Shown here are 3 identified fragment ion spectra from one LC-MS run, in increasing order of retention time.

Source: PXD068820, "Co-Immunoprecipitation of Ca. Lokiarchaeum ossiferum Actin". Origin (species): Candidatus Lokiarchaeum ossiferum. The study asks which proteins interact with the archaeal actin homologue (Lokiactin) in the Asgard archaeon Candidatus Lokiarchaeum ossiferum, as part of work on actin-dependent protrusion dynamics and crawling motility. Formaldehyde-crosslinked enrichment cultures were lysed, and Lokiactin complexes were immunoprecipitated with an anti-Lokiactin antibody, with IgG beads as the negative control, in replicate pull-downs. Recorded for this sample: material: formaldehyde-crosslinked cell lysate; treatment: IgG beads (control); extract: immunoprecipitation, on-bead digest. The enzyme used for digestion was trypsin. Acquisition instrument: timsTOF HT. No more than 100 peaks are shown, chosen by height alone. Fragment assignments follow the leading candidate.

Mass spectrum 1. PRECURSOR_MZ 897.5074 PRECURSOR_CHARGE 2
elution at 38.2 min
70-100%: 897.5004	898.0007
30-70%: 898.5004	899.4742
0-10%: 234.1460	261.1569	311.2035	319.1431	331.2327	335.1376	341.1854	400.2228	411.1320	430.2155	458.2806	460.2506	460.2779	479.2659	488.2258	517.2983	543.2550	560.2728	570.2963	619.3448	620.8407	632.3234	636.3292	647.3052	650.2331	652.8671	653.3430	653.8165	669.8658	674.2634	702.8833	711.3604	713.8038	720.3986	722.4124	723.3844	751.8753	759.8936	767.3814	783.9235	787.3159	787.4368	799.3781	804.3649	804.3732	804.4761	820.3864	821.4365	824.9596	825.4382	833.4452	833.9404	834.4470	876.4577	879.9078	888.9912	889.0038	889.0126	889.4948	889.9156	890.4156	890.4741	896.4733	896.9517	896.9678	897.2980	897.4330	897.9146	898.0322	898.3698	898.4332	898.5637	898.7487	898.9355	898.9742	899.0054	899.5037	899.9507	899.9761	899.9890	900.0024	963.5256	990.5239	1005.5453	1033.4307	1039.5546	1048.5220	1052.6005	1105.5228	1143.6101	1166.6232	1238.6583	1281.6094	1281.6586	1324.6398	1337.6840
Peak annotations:
- 331.2327: y3 +AIK
- 460.2779: y4 +E
- 990.5239: y10
- 620.8407: y12 2+ +HL
- 783.9235: y15 2+ +QTP
- 833.4452: y16 2+ +V
- 804.4761: b7
- 787.4368: b7-NH3
- 723.3844: b14-H2O 2+
- 888.9912: prec-NH3 2+
- 897.5004: prec 2+
- 833.9404: y16 2+ iso1
- 834.4470: y16 2+ iso2
- 889.4948: prec-NH3 2+ iso1
- 898.0007: prec 2+ iso1
Leading candidate: KVQTPHLGAAVMTEAIK
Chance of being right: 0.90
Close rivals: none found
Formula: C79H136N22O23S
Calculated monoisotopic mass: 1792.9869 Da
From protein: 3-ketoacyl-CoA thiolase (NEF87_001581, A0ABY6HP46)
Residues: 92-108

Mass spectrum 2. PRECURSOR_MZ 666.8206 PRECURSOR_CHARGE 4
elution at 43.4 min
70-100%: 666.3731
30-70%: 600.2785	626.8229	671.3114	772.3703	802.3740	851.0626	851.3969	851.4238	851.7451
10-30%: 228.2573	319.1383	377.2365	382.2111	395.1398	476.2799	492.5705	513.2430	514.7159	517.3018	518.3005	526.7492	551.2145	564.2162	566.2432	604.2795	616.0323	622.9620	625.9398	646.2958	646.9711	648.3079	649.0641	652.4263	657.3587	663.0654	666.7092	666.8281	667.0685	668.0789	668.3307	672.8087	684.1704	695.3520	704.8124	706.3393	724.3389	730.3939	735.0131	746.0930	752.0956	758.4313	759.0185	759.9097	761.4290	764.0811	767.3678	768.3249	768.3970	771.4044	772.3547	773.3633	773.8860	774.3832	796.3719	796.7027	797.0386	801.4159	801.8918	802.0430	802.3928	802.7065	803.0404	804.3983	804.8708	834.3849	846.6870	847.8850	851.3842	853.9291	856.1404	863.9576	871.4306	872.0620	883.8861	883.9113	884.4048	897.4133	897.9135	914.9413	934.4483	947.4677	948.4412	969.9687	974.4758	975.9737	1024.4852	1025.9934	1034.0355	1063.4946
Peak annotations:
- 600.2785: y4
- 671.3114: y5 +A
- 772.3547: y6 +T
- 871.4306: y7 +V
- 626.8229: y11 2+
- 695.3520: y12 2+ +H
- 1025.9934: y18 2+
- 759.0185: y20 3+ +SH
- 802.0430: y21 3+ +E
- 851.0626: y22 3+ +F
- 1063.4946: b9
- 847.8850: b15 2+
- 897.4133: b16 2+ +V
- 1024.4852: b19-NH3 2+
- 382.2111: internal-PNAV
- 802.3740: y21 3+ iso1
- 802.7065: y21 3+ iso2
- 803.0404: y21 3+ iso3
- 851.3969: y22 3+ iso1
- 897.9135: b16 2+ iso1
Leading candidate: IFESHSQAYPDHPNAVVTAFYDR
Chance of being right: 0.99
Close rivals: none found
Formula: C121H170N32O37
Calculated monoisotopic mass: 2663.2405 Da
From protein: Gfo/Idh/MocA family oxidoreductase (NEF87_003807, A0ABY6HVH4)
Residues: 17-39

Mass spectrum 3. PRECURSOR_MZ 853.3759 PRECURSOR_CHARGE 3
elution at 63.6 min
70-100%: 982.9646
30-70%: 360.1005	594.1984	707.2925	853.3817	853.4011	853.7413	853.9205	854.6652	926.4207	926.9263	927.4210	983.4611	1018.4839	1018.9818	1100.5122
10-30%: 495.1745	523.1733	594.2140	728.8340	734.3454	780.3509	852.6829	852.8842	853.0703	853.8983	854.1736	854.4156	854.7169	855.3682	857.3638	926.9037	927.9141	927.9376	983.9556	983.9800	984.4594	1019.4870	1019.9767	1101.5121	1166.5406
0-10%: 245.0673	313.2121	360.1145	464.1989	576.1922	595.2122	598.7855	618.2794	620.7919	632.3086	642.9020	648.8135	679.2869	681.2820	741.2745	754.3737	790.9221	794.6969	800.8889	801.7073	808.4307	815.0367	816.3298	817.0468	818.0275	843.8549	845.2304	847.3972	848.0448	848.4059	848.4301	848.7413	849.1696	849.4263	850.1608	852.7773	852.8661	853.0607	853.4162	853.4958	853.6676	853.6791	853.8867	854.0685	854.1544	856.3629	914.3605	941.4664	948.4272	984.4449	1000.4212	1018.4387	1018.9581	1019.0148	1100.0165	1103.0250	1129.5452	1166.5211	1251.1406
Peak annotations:
- 849.4263: y7
- 648.8135: y12 2+
- 728.8340: y13 2+ +C[Carbamidomethyl]
- 926.4207: y16 2+ +FFT
- 982.9646: y17 2+ +L
- 1018.4839: y18 2+ +A
- 1100.0165: y19 2+ +Y
- 815.0367: y21 3+ +DE
- 360.1005: b3 +DDE
- 523.1733: b4 +Y
- 594.1984: b5 +A
- 707.2925: b6 +L
- 576.1922: b5-H2O
- 495.1745: a4
- 853.3817: prec 3+
- 926.9263: y16 2+ iso1
- 927.4210: y16 2+ iso2
- 983.4611: y17 2+ iso1
- 983.9556: y17 2+ iso2
- 984.4594: y17 2+ iso3
- 1018.9818: y18 2+ iso1
- 1019.4870: y18 2+ iso2
Leading candidate: DDEYALFFTC[Carbamidomethyl]GAFGDRWASMAK
Chance of being right: 0.90
Close rivals: none found
Formula: C115H160N28O35S2
Calculated monoisotopic mass: 2557.1042 Da
From protein: 2-aminoethylphosphonate--pyruvate transaminase (NEF87_002045, A0ABY6HQH5)
Residues: 85-106